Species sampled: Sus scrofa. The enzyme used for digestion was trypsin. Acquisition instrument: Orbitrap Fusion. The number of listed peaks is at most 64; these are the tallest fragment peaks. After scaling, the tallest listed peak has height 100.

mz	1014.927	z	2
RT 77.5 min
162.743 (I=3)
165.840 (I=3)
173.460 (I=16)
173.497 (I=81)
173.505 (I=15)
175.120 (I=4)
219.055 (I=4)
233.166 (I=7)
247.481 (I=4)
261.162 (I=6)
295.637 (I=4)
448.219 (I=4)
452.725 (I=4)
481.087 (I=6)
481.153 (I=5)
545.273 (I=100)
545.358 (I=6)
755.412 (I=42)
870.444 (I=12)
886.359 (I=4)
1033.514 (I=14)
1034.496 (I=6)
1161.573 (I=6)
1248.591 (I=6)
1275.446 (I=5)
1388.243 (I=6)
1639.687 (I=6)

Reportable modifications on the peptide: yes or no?
The answer is yes: carboxymethylation on C6.

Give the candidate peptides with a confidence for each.
IFEDDC[Carboxymethyl]SQYDPIPGSER (confidence 0.99)

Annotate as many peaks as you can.
175.120: y1 | 233.166: a2 | 261.162: b2 | 448.219: y4 | 545.273: y5 | 755.412: y7 | 870.444: y8 | 1033.514: y9 | 1161.573: y10 | 1248.591: y11 | 1639.687: y14

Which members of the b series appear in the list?
b2.

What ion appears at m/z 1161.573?
The peak at m/z 1161.573 comes from y10, that is, the last 10 residues (QYDPIPGSER), charge 1+.

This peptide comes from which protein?
Complement C8 alpha chain (C8A, A0A8D1NI53), residues 138 to 154; number of other genes with the same peptide: 2.